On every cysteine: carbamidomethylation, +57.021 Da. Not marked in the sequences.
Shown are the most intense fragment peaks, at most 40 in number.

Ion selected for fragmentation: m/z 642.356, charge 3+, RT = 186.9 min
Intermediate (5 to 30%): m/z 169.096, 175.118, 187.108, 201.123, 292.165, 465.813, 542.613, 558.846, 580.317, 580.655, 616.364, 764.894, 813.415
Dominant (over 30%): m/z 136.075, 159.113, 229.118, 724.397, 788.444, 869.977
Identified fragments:
mz,ion
175.118,y(1)
465.813,y(7)^2+
558.846,y(9)^2+
616.364,y(10)^2+
724.397,y(12)^2+
788.444,y(13)^2+
869.977,y(14)^2+
580.317,y(14)^3+
187.108,b(2)
169.096,b(2)-H2O
159.113,a(2)
292.165,internal YK
136.075,imm Y
580.655,y(14)^3+ M+1
Suggested sequence: SVYKTDDADRLILLFR - 90%
Mods: none
Theoretical neutral mass: 1924.0418 Da
Matched intensity: 80%
Bond coverage: 7 of 15
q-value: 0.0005
From protein: Phosphoribosylaminoimidazole-succinocarboxamide synthase (purC, Q88NG9)

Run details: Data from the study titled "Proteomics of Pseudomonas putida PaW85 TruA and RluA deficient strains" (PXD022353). The specimen is from Pseudomonas putida KT2440. Cells grown in M9 glucose + casamino acids to mid-log (OD580 ~1.0); whole-cell proteome trypsin digested; label-free LC-MS/MS on Agilent 1200 nanoLC with LTQ Orbitrap XL; MaxQuant/Perseus quantification. Recorded for this sample: strain: PaW85 (KT2440 isogenic); material: whole cells; genotype: truA deletion; medium: M9 glucose + casamino acids; time: mid-log phase. The sample was digested using trypsin. MS/MS acquired on LTQ Orbitrap XL.